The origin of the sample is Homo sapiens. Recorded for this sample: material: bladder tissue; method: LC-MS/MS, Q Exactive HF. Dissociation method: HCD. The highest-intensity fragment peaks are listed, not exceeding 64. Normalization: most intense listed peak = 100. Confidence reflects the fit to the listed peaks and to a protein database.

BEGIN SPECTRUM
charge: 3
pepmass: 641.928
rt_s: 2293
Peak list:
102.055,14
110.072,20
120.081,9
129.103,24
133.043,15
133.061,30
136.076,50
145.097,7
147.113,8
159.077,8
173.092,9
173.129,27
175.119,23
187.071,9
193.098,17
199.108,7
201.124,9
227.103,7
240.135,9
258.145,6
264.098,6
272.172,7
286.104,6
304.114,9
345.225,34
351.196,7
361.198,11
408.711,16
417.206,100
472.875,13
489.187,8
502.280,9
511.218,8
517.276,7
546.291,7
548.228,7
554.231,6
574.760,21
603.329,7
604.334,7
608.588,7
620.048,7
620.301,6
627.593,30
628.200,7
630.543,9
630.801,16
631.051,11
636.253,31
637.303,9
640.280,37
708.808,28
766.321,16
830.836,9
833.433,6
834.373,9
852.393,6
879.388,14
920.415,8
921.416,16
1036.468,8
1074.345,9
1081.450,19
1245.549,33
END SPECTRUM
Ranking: {"[Carbamyl]-GYEDHMAEDC[Carbamidomethyl]RGDIGR": 0.99}
Modified residues: carbamylation on the N-terminus and carbamidomethylation on C10
Calculated monoisotopic mass: 1922.7636 Da
Intensity explained: 46%
Protein match: ELAV-like protein 1 (ELAVL1, Q15717)
Position in protein: 4-19
Neutral mass: 1922.762 Da
Stretches of unproven order: A7-D9, C10-R11, G12-D13, I14-G15
Ions assigned: 175.119: y1 | 345.225: y3 | 517.276: y5 | 417.206: y7++ | 574.760: y10++ | 640.280: y11++ | 708.808: y12++ | 766.321: y13++ | 511.218: y13+++ | 830.836: y14++ | 554.231: y14+++ | 608.588: y15+++ | 264.098: b2 | 636.253: precursor-NH3+++ | 489.187: DC[Carbamidomethyl]RG internal | 102.055: E immonium | 110.072: H immonium | 133.043: C(cam) immonium | 136.076: Y immonium